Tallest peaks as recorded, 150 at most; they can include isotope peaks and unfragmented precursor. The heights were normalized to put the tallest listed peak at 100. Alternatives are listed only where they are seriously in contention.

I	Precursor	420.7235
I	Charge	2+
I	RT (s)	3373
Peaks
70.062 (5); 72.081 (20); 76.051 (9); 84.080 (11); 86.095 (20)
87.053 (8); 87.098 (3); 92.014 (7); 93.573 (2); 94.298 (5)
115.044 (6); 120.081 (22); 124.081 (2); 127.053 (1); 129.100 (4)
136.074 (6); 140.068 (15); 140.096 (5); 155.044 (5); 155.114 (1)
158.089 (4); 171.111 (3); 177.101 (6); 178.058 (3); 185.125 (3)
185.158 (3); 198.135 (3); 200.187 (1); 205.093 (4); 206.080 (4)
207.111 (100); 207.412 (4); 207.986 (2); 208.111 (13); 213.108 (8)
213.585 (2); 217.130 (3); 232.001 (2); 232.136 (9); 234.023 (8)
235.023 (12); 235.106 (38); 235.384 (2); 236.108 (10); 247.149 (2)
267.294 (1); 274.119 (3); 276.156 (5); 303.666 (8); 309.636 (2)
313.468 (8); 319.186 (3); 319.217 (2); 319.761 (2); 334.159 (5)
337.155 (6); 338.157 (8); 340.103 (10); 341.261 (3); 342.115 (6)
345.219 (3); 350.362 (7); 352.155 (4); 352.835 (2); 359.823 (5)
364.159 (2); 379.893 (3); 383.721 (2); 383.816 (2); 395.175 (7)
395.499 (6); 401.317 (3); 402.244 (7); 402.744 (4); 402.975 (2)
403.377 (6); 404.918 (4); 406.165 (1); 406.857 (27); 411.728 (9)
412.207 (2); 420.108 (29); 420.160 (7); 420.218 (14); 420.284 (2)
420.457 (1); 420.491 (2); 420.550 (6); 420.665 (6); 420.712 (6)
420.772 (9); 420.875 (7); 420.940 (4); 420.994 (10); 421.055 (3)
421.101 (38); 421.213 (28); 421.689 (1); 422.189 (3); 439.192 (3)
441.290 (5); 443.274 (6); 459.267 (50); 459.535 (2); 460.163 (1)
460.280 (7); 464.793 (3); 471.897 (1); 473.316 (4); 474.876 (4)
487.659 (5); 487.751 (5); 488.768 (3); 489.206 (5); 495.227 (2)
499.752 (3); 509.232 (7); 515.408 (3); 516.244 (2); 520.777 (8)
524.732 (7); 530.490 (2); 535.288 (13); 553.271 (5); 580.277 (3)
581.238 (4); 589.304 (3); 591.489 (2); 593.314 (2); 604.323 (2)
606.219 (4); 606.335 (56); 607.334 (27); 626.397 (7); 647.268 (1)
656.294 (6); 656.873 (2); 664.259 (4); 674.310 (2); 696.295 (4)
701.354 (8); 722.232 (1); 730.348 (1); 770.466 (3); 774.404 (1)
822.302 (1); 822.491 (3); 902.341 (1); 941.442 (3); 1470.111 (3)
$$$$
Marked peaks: 232.136 = y2, 345.219 = y3, 402.244 = y4, 459.267 = y5, 606.335 = y6, 303.666 = y6 2+, 235.106 = b2, 439.192 = b4, 158.089 = y1-NH3, 589.304 = y6-NH3, 364.159 = b3-H2O, 207.111 = a2, 412.207 = parent-NH3 2+, 171.111 = GL internal, 177.101 = FG-CO internal, 205.093 = FG internal, 86.095 = Imm-L/I, 120.081 = Imm-F, 87.098 = Imm-L/I 13C, 236.108 = b2 13C, 607.334 = y6 13C
Likeliest peptide: SFFGGLGR
Probability: 0.95
Alternatives: n/a
Mods: none | Formula: C39H57N11O10 | Precursor mass error: +4.1 ppm | Matched intensity: 35% | Bonds covered: 5 of 7 | Residues the ladder does not order: S1-F2, G7-R8

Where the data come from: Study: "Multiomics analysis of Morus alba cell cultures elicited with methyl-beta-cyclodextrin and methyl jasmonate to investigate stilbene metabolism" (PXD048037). organism=Morus alba. Sample details: material: suspension culture cells; extract: total protein, phenol extraction, tryptic digest. The peptides come from proteins digested with trypsin. The peptide ions were fragmented by CID; the mass spectrometer was 6550 iFunnel Q-TOF LC/MS.